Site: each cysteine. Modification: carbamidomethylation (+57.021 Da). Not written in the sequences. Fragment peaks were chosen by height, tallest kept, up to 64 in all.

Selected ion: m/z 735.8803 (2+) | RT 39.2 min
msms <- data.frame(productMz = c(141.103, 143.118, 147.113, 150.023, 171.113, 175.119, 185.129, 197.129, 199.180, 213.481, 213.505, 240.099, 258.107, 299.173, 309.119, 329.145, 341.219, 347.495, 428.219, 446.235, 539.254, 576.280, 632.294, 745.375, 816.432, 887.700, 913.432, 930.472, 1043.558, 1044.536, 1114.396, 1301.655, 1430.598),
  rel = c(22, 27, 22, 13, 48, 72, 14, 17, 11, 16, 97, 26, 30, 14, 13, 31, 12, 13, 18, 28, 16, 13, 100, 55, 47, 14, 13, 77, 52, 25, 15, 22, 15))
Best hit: VAEQLNAIGEAAER (very high)
Modified residues: none
Calculated monoisotopic mass: 1469.7474 Da
Precursor mass error: -0.9 ppm
Protein: Argininosuccinate lyase (argH, P9WPY7)
Protein positions: 450-463
Precursor neutral mass: 1469.746 Da
Order taken from the database: V1-A2, E3-Q4, G9-E10, A11-E13
Interpreted peaks: a2 at 143.118, b2 at 171.113, y1 at 175.119, int. AI at 185.129, int. EQ-H2O at 240.099, int. EQ at 258.107, int. LNA at 299.173, int. AEQ at 329.145, b4 at 428.219, y4 at 446.235, y6 at 632.294, y7 at 745.375, y8 at 816.432, y9-NH3 at 913.432, y9 at 930.472, y10 at 1043.558

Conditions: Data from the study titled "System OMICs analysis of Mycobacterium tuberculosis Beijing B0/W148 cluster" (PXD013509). The specimen is from Mycobacterium tuberculosis. Recorded for this sample: material: cells; medium: Middlebrook 7H9 with OADC; extract: whole-cell lysate, in-gel trypsin digest. Proteins were subjected to digestion with trypsin. For these measurements the instrument was Q Exactive.